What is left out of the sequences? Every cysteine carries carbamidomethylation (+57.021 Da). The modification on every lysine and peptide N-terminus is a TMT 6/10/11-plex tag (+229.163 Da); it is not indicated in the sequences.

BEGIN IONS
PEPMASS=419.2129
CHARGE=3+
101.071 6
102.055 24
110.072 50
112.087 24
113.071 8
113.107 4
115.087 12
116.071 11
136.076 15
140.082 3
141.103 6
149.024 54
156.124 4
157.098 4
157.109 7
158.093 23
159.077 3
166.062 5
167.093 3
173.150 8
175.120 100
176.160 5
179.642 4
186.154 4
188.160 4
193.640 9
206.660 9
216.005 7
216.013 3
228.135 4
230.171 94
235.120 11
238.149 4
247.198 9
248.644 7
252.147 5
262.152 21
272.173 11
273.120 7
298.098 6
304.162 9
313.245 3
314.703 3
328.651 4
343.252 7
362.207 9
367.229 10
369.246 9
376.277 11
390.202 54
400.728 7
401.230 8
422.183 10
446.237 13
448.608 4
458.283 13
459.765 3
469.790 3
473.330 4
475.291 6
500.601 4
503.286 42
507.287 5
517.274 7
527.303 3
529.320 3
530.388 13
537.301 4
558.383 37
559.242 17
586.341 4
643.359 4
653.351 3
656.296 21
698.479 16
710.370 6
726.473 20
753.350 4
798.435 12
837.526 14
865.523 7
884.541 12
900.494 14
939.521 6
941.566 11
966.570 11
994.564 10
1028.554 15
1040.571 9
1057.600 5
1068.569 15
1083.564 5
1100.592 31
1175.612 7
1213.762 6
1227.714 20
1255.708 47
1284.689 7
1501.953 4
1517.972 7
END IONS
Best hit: CLPPHCSR
Match probability: 99%
Alternative assignments: nothing close
Calculated mass: 1254.6164 Da | Matched intensity: 38% | Bonds covered: 7 of 7 | Taxon: Homo sapiens | Precursor neutral mass: 1254.617 Da | Termini: one end was not made by the enzyme | Stretches of unproven order: none
Assignments:
mz,ion
175.120,y1 +R
262.152,y2 +S
422.183,y3 +C
559.242,y4 +H
656.296,y5 +P
328.651,y5²⁺
753.350,y6 +P
390.202,b1 +C
503.286,b2 +L
157.109,y1-H2O
158.093,y1-NH3
362.207,a1
475.291,a2
110.072,immonium H
112.087,immonium R-NH3
230.171,cleaved tag

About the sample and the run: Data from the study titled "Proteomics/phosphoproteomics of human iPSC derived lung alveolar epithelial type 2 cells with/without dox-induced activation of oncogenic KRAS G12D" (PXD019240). This one is from Homo sapiens. Sample conditions: strain: iPSC line with NKX2-1 GFP and SFTPC tdTomato reporters; material: iPSC-derived alveolar epithelial type 2 cells; genotype: doxycycline-inducible KRAS G12D in AAVS1; extract: whole proteome; tmt mix: doxycycline vs vehicle. Protease used: trypsin. Acquired on Q Exactive HF-X. The software merged each recognised isotope cluster into one peak at charge 1.